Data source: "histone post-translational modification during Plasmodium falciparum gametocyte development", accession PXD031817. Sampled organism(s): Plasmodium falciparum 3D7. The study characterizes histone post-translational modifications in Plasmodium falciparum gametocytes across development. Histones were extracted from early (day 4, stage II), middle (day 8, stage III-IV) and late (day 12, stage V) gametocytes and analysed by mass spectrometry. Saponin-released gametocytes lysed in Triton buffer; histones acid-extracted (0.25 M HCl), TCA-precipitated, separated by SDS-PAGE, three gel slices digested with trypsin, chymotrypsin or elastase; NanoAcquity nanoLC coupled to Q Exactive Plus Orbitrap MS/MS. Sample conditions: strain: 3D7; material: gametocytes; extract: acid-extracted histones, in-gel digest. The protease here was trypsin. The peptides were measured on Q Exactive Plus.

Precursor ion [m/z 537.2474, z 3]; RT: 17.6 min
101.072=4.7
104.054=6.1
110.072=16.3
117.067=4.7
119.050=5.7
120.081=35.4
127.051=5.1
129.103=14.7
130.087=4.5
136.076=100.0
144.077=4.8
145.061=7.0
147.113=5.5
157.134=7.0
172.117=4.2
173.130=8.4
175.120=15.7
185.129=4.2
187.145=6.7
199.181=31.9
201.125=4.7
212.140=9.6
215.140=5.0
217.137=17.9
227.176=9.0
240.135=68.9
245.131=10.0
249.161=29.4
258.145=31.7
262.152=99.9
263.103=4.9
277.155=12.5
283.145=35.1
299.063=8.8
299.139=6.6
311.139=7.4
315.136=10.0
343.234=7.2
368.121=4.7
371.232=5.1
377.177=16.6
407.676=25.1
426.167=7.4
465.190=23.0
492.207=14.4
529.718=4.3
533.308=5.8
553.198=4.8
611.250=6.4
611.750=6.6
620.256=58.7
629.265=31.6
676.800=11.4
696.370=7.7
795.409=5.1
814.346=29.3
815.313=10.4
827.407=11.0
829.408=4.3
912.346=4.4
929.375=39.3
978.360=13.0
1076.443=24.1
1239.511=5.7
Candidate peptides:
1. GSLIYFDGQHDDSR | 99%
Mass error: +2.2 ppm
Share of listed intensity explained: 82%
Bond coverage: 11 of 13
Protein: Glycerol-3-phosphate dehydrogenase (PF3D7_0306400, O97245)
Residues: 207-220
Neutral mass: 1608.720 Da
Fragment annotation:
101.072=4.7 imm. Q
104.054=6.1 unassigned
110.072=16.3 imm. H
117.067=4.7 a2
119.050=5.7 unassigned
120.081=35.4 imm. F
127.051=5.1 b2-H2O
129.103=14.7 unassigned
130.087=4.5 unassigned
136.076=100.0 imm. Y
144.077=4.8 unassigned
145.061=7.0 b2
147.113=5.5 unassigned
157.134=7.0 unassigned
172.117=4.2 unassigned
173.130=8.4 SL-CO internal
175.120=15.7 y1
185.129=4.2 unassigned
187.145=6.7 unassigned
199.181=31.9 LI-CO internal
201.125=4.7 SL internal
212.140=9.6 unassigned
215.140=5.0 unassigned
217.137=17.9 unassigned
227.176=9.0 LI internal
240.135=68.9 b3-H2O
245.131=10.0 unassigned
249.161=29.4 IY-CO internal
258.145=31.7 b3
262.152=99.9 y2
263.103=4.9 FD internal
277.155=12.5 IY internal
283.145=35.1 YF-CO internal
299.063=8.8 unassigned
299.139=6.6 unassigned
311.139=7.4 YF internal
315.136=10.0 y5++
343.234=7.2 a4
368.121=4.7 HDD internal
371.232=5.1 b4
377.177=16.6 y3
407.676=25.1 y7++
426.167=7.4 YFD internal
465.190=23.0 y8++
492.207=14.4 y4
529.718=4.3 y9-H2O++
533.308=5.8 unassigned
553.198=4.8 unassigned
611.250=6.4 y5-H2O
611.750=6.6 unassigned
620.256=58.7 y10++
629.265=31.6 y5
676.800=11.4 y11++
696.370=7.7 unassigned
795.409=5.1 unassigned
814.346=29.3 y7
815.313=10.4 unassigned
827.407=11.0 unassigned
829.408=4.3 unassigned
912.346=4.4 y8-NH3
929.375=39.3 y8
978.360=13.0 unassigned
1076.443=24.1 y9
1239.511=5.7 y10